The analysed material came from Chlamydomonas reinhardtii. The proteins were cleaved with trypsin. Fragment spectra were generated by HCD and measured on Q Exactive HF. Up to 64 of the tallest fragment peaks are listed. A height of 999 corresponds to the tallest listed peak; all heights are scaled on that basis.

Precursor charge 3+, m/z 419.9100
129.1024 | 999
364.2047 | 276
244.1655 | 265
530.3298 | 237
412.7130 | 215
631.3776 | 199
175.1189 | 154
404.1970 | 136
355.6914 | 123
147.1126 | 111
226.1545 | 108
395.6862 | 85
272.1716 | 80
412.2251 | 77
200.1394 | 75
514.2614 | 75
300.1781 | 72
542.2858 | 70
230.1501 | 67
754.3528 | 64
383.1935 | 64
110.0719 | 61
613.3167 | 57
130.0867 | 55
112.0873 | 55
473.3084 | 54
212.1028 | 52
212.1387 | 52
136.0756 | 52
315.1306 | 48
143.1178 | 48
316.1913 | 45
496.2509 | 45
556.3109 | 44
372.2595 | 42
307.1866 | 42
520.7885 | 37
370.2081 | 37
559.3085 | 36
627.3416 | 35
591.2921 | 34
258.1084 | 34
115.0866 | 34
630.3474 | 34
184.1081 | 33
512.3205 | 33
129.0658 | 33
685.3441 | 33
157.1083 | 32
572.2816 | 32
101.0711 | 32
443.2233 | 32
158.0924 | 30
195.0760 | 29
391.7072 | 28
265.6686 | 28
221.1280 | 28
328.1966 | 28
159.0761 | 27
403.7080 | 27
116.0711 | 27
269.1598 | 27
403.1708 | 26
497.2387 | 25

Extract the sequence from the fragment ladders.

The precursor ion (m/z 419.9100, charge 3+) has a neutral mass of 1256.708 Da.

y ladder, read from the C-terminal end, beginning with water plus a proton (19.018):
y1 147.1126: +128.0948 = K
y2 244.1655: +97.0529 = P
y3 372.2595: +128.0940 = K
y4 473.3084: +101.0489 = T
y5 530.3298: +57.0214 = G
y6 631.3776: +101.0478 = T
Gap from the last y ion to MH+: 626.34 = a gap, left open

b series, reading in from the N-terminus, initial value a proton (1.007):
b2 200.1394: +199.1321 = possibly A + K (order not shown)
b3 328.1966: +128.0572 = Q
b? 514.2614: +186.0648 = possibly W, or A + D, or E + G (order not shown)
b? 627.3416: +113.0802 = L/I

What the steps support is <gap 199.1321>Q<gap 186.0648>LTGTKPK; they leave the rest open. Each L may be isoleucine.

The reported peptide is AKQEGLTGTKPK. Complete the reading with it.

The gap of 199.1321 is AK, calculated 199.132.
The gap of 186.0648 is EG, calculated 186.064.
Its calculated mass is 1256.709 Da, and the precursor gives 1256.708.

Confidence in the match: 99%
Fragment matches:
y1: 147.1126
y2: 244.1655
y3: 372.2595
y4: 473.3084
y5: 530.3298
y5^2+: 265.6686
y6: 631.3776
y6^2+: 316.1913
b2: 200.1394
b3: 328.1966
b5: 514.2614
b6: 627.3416
b11^2+: 556.3109
y1-H2O: 129.1024
y1-NH3: 130.0867
y2-H2O: 226.1545
y5-H2O: 512.3205
y6-H2O^2+: 307.1866
y10-H2O^2+: 520.7885
b5-H2O: 496.2509
b5-NH3: 497.2387
b7-H2O^2+: 355.6914
int QEG: 315.1306
int KQEG: 443.2233
imm. Q: 101.0711